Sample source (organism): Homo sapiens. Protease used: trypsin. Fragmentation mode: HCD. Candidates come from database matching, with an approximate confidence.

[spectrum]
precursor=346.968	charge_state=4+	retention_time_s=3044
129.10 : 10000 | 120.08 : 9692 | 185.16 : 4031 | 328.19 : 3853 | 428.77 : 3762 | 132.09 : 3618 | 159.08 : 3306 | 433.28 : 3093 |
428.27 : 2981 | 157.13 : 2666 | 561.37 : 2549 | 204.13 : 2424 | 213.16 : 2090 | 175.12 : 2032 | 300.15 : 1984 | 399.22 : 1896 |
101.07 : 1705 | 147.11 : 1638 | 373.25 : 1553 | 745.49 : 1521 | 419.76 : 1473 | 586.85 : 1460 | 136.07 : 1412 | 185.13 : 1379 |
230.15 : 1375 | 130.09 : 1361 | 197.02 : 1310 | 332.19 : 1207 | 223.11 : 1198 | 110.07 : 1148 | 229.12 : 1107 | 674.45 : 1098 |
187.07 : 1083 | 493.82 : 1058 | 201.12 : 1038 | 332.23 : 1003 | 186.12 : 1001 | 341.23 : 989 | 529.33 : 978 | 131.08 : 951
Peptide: VLDALQAIKTKGK, probability 99%
PTMs: none | Theoretical neutral mass: 1383.8449 Da | Matched intensity: 72% | Backbone bonds with an ion: 10 of 12 | Source protein: Carbonic anhydrase 1 (CA1, P00915) | Taxon: Homo sapiens | Residues whose order the peaks leave open: V1-L2, L5-Q6
Assignments:
147.11,y1
204.13,y2
332.23,y3
433.28,y4
561.37,y5
674.45,y6
745.49,y7
373.25,y7^2
493.82,y9^2
529.33,y10^2
586.85,y11^2
213.16,b2
328.19,b3
399.22,b4
129.10,y1-H2O
130.09,y1-NH3
186.12,y2-H2O
428.27,y8-H2O^2
428.77,y8-NH3^2
185.16,a2
157.13,AL-CO internal
159.08,DA-CO internal
185.13,AL internal
187.07,DA internal
201.12,LD-CO internal
229.12,LD internal
230.15,KT internal
300.15,LDA internal
101.07,Q immonium